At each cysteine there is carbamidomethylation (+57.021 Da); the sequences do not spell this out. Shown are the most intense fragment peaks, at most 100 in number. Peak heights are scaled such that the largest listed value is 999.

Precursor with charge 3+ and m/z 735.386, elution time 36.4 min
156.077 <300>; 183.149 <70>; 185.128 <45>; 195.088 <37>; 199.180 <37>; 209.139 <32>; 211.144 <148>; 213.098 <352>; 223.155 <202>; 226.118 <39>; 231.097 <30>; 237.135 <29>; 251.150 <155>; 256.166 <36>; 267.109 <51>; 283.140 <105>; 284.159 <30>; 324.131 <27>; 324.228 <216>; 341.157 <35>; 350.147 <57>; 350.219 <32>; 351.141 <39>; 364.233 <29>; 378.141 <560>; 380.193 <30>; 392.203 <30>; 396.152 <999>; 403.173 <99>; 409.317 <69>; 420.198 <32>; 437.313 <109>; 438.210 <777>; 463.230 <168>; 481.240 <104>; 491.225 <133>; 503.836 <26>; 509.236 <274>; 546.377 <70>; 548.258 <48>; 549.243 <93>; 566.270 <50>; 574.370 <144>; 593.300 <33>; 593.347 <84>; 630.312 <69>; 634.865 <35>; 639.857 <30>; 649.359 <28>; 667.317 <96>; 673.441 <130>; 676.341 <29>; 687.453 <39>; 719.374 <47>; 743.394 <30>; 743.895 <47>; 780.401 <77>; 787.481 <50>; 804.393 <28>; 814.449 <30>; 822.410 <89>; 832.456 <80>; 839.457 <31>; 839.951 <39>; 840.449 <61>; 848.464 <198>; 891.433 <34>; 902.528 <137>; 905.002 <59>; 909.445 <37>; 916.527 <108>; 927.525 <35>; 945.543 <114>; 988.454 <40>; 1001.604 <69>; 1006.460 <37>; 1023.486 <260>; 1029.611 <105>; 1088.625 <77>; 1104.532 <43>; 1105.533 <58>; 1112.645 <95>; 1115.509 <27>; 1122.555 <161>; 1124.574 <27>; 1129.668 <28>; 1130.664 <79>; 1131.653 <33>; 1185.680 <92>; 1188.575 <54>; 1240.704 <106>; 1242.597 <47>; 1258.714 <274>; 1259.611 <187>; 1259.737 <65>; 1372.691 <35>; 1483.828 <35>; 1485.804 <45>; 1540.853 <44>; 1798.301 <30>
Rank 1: EEHIPILIHVNELTQPQGH
Confidence: 99%
PTMs: none | Elemental formula: C98H154N28O30 | Theoretical neutral mass: 2203.1386 Da | Protein: 3-methyl-2-oxobutanoate dehydrogenase (2-methylpropanoyl-transferring) (Fjoh_4512, A5FBA2) | Location: 275-293 | Organism: Flavobacterium johnsoniae | Cleavage: one end was not made by the enzyme
Matched peaks:
156.08  y1
183.15  internal IP-CO
195.09  y2-H2O
209.14  internal HV-CO
211.14  internal IP
213.10  y2
223.16  internal HI-CO
226.12  internal QP
231.10  a2
237.14  internal HV
251.15  internal HI
267.11  internal EH
283.14  internal PQG
324.13  y3-NH3
324.23  internal IPI
341.16  y3
350.22  internal IHV
364.23  internal LIH
378.14  b3-H2O
380.19  internal EHI
396.15  b3
420.20  y4-H2O
437.31  internal IPIL
438.21  y4
481.24  a4
491.23  b4-H2O
509.24  b4
549.24  y5-NH3
566.27  y5
574.37  internal PILIH
630.31  y11 2+
649.36  y17 3+
667.32  y6
673.44  internal PILIHV
719.37  b6
743.39  y13 2+
743.90  y13 2+ 13C
780.40  y7
814.45  b7-H2O
832.46  b7
839.46  y15-H2O 2+
839.95  y15-NH3 2+
840.45  y15-NH3 2+ 13C
848.46  y15 2+
891.43  y8-H2O
905.00  y16 2+
909.45  y8
927.53  b8-H2O
945.54  b8
1006.46  y9-NH3
1023.49  y9
1105.53  y10-NH3
1122.56  y10
1242.60  y11-NH3
1259.61  y11
1372.69  y12

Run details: The sample originates from Flavobacterium johnsoniae UW101. Conditions of this sample: strain: UW101; extract: SDS-PAGE gel bands, trypsin digest. Protease used: trypsin. Recorded on Orbitrap Fusion Lumos.